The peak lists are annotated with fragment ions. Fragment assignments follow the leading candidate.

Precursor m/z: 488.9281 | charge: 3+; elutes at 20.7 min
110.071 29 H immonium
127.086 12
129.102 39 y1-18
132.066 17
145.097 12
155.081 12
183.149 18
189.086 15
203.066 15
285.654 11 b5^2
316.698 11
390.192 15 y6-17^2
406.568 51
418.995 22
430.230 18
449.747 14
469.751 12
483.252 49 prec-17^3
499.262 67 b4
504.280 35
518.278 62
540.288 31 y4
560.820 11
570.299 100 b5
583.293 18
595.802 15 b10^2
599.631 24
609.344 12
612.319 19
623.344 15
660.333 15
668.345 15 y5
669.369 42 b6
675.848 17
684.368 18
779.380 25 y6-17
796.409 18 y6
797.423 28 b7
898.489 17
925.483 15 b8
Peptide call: RVQDAVQQHQQK - 0.99
PTMs: none; Calculated mass: 1463.7593 Da; Intensity explained: 50%; From protein: ATPase family AAA domain-containing protein 3A (ATAD3A, Q9NVI7)

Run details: The sample was obtained from Homo sapiens. Sample conditions: extract: HLA-I bound peptides (immunoprecipitation). No protease was used to prepare these peptides. Instrument used: Orbitrap Fusion Lumos. Fragmentation used: HCD.